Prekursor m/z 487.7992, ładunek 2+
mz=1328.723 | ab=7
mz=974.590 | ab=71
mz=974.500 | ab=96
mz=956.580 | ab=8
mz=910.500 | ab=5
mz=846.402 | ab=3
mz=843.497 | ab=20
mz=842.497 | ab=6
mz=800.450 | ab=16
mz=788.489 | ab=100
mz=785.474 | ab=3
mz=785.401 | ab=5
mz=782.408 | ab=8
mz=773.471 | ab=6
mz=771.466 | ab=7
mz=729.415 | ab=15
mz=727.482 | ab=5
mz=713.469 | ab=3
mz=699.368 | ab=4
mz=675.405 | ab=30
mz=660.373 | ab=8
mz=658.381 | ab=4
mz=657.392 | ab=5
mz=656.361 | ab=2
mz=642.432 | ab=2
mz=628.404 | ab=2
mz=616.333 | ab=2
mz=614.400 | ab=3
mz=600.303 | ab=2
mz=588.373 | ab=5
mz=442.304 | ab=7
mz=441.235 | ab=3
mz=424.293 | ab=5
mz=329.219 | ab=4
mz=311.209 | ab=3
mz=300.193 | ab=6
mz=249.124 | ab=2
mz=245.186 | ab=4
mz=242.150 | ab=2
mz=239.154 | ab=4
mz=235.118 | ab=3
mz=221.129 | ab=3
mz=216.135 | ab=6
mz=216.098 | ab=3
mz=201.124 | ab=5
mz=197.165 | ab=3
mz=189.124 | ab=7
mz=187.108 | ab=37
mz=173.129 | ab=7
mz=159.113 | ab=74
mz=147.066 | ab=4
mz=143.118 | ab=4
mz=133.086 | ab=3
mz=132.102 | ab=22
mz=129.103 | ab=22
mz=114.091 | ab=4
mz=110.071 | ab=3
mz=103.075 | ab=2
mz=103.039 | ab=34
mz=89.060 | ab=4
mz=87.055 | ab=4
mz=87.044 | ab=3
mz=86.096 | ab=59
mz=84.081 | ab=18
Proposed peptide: SVLSKLSQL
Posterior probability: 0.99
Modified residues: none | Theoretical neutral mass: 973.5808 Da | Intensity explained: 61% | Bonds covered: 5 of 8 | Measured neutral mass: 973.584 Da
Fragment annotation:
mz=1328.723 | ab=7 | ann=?
mz=974.590 | ab=71 | ann=prec
mz=974.500 | ab=96 | ann=?
mz=956.580 | ab=8 | ann=?
mz=910.500 | ab=5 | ann=?
mz=846.402 | ab=3 | ann=?
mz=843.497 | ab=20 | ann=b8
mz=842.497 | ab=6 | ann=?
mz=800.450 | ab=16 | ann=?
mz=788.489 | ab=100 | ann=y7
mz=785.474 | ab=3 | ann=?
mz=785.401 | ab=5 | ann=?
mz=782.408 | ab=8 | ann=?
mz=773.471 | ab=6 | ann=?
mz=771.466 | ab=7 | ann=y7-NH3
mz=729.415 | ab=15 | ann=?
mz=727.482 | ab=5 | ann=?
mz=713.469 | ab=3 | ann=?
mz=699.368 | ab=4 | ann=?
mz=675.405 | ab=30 | ann=y6
mz=660.373 | ab=8 | ann=?
mz=658.381 | ab=4 | ann=y6-NH3
mz=657.392 | ab=5 | ann=y6-H2O
mz=656.361 | ab=2 | ann=?
mz=642.432 | ab=2 | ann=?
mz=628.404 | ab=2 | ann=b6
mz=616.333 | ab=2 | ann=?
mz=614.400 | ab=3 | ann=?
mz=600.303 | ab=2 | ann=?
mz=588.373 | ab=5 | ann=y5
mz=442.304 | ab=7 | ann=internal LSKL
mz=441.235 | ab=3 | ann=?
mz=424.293 | ab=5 | ann=?
mz=329.219 | ab=4 | ann=internal LSK
mz=311.209 | ab=3 | ann=internal LSK-H2O
mz=300.193 | ab=6 | ann=b3
mz=249.124 | ab=2 | ann=?
mz=245.186 | ab=4 | ann=?
mz=242.150 | ab=2 | ann=y2-H2O
mz=239.154 | ab=4 | ann=?
mz=235.118 | ab=3 | ann=?
mz=221.129 | ab=3 | ann=?
mz=216.135 | ab=6 | ann=internal SK
mz=216.098 | ab=3 | ann=internal SQ
mz=201.124 | ab=5 | ann=internal LS
mz=197.165 | ab=3 | ann=?
mz=189.124 | ab=7 | ann=?
mz=187.108 | ab=37 | ann=b2
mz=173.129 | ab=7 | ann=internal LS-CO
mz=159.113 | ab=74 | ann=a2
mz=147.066 | ab=4 | ann=?
mz=143.118 | ab=4 | ann=?
mz=133.086 | ab=3 | ann=?
mz=132.102 | ab=22 | ann=y1
mz=129.103 | ab=22 | ann=?
mz=114.091 | ab=4 | ann=y1-H2O
mz=110.071 | ab=3 | ann=?
mz=103.075 | ab=2 | ann=?
mz=103.039 | ab=34 | ann=?
mz=89.060 | ab=4 | ann=?
mz=87.055 | ab=4 | ann=?
mz=87.044 | ab=3 | ann=?
mz=86.096 | ab=59 | ann=immonium L/I
mz=84.081 | ab=18 | ann=immonium K-NH3

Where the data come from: Organism(s): Homo sapiens. Protease: none. Instrument of acquisition: Orbitrap Fusion.